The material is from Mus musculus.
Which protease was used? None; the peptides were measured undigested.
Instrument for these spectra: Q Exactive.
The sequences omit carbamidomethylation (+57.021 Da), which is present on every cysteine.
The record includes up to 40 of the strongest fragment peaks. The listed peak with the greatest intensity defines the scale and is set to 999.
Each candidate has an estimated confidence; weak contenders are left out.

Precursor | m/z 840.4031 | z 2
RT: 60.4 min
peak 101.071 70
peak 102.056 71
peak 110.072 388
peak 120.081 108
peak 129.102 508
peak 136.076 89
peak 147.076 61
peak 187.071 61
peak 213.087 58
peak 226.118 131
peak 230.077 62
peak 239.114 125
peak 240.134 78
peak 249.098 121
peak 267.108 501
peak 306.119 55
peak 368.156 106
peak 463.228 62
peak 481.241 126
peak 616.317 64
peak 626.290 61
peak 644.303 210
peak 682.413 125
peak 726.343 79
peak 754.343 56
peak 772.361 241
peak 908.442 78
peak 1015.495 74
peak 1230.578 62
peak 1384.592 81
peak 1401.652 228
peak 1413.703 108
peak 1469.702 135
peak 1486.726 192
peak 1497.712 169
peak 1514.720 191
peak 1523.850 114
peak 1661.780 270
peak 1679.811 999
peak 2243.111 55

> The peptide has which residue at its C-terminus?
Residue: phenylalanine (F).

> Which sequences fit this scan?
HETLYQKDSQGNLF, 0.99

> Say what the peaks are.
imm Q	101.071
imm E	102.056
imm H	110.072
imm F	120.081
imm Y	136.076
a2	239.114
b2-H2O	249.098
b2	267.108
b3	368.156
b4-H2O	463.228
b4	481.241
b5-H2O	626.290
b5	644.303
b6-H2O	754.343
b6	772.361
y8	908.442
b8	1015.495
b10	1230.578
b12	1401.652
y12	1413.703
a13	1486.726
b13-NH3	1497.712
b13	1514.720
p	1679.811

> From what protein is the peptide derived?
Fructose-bisphosphate aldolase B (Aldob, Q91Y97), residues 81 to 94.

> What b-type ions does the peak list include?
b2, b3, b4, b5, b6, b8, b10, b12 and b13.

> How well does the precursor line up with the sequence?
That is an error of -2.1 ppm, since the calculated m/z is 840.4048.